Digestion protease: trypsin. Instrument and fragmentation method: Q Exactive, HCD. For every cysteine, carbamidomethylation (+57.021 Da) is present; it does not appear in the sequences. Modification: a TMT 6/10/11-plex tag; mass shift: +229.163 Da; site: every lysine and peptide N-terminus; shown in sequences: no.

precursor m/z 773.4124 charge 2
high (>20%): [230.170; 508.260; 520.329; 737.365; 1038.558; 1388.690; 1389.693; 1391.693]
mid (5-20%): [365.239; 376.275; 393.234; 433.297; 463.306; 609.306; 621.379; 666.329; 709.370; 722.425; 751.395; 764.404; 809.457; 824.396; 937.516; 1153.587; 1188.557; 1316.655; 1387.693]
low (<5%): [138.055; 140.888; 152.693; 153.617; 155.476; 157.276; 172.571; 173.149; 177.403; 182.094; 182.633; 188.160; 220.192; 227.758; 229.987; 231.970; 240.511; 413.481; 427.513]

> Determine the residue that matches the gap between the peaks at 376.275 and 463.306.
Delta = 87.031; match: serine (S) (residue mass 87.032).

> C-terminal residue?
The residue is lysine (K).

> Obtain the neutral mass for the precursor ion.
The neutral mass is 1544.810 Da, from (m/z − 1.00728) × 2.

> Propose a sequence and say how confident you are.
YDTGASTTGSK
Confidence: 0.99

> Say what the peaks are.
230.170 intact tag, 508.260 b2, 1038.558 y9, 520.329 y3, 737.365 b5, 764.404 p-H2O^2, 809.457 y6, 376.275 y1, 365.239 a1, 1153.587 y10, 393.234 b1, 709.370 a5, 722.425 y5, 609.306 b3, 824.396 b6, 621.379 y4, 666.329 b4, 937.516 y8, 463.306 y2

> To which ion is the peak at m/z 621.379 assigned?
The m/z 621.379 peak is y4, meaning the last 4 residues (TGSK), charge 1+.